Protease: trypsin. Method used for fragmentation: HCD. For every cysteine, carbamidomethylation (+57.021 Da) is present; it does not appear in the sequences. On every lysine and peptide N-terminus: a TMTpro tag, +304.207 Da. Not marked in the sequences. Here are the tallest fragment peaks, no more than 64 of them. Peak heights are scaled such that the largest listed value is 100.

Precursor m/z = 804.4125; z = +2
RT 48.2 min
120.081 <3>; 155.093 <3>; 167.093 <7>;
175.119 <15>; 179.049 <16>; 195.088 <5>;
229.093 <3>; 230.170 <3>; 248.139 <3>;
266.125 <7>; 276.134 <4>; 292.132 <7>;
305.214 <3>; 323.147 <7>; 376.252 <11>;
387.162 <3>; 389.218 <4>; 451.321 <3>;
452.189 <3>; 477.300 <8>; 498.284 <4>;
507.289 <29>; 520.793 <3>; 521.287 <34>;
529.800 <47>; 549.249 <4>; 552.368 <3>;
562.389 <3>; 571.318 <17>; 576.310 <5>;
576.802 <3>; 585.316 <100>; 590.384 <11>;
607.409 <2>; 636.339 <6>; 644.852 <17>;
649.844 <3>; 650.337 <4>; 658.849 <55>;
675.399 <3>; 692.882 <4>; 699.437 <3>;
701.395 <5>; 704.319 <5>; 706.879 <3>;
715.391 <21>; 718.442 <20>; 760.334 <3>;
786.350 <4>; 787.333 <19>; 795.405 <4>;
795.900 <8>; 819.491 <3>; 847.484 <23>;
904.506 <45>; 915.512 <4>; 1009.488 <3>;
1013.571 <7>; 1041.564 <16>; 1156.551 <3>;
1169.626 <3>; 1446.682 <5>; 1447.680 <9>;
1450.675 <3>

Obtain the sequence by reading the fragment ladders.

Converting the precursor at m/z 804.4125 (2+) to neutral mass gives 1606.810 Da.

The y-ion series, read from the C-terminus, with a start of 19.018 (water plus a proton):
y1 179.049: +160.031 = C(+57.02)
y2 292.132: +113.083 = L/I
y(n) 704.319: +412.187 = a gap, left open
Between the last y ion and the whole peptide (MH+): 903.50 = a gap, left open

b ladder (N-terminus first), start = proton (1.007):
b1 376.252: +375.245 = A with the terminal +304.21
b2 477.300: +101.048 = T
b3 590.384: +113.084 = L/I
b4 718.442: +128.058 = Q
b5 847.484: +129.042 = E
b6 904.506: +57.022 = G
b7 1041.564: +137.058 = H
b8 1169.626: +128.062 = Q
Step from the last b ion to MH+ less water: 420.18 = a gap, left open

Joining the ladders at b 1169.626 and y 292.132: 147.07 = F

The spectrum matches ATLQEGHQFLC, whose calculated mass is 1606.810 Da. The mass differences alone cannot distinguish L from I.

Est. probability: 99%
Peaks accounted for: 179.049 y1+ +C; 292.132 y2+ +L; 704.319 y5+ +HQF; 376.252 b1+ +A; 477.300 b2+ +T; 590.384 b3+ +L; 718.442 b4+ +Q; 847.484 b5+ +E; 904.506 b6+ +G; 1041.564 b7+ +H; 521.287 b7++; 1169.626 b8+ +Q; 585.316 b8++; 658.849 b9++ +F; 715.391 b10++ +L; 549.249 y4-H2O+; 576.310 b8-H2O++; 576.802 b8-NH3++; 649.844 b9-H2O++; 650.337 b9-NH3++; 706.879 b10-NH3++; 562.389 a3+; 819.491 a5+; 1013.571 a7+; 795.405 precursor-H2O++; 795.900 precursor-NH3++; 167.093 int. GH-CO; 195.088 int. GH; 248.139 int. QF-CO; 266.125 int. HQ; 276.134 int. QF; 323.147 int. GHQ; 389.218 int. QFL; 452.189 int. QEGH; 120.081 Imm-F; 305.214 tag ion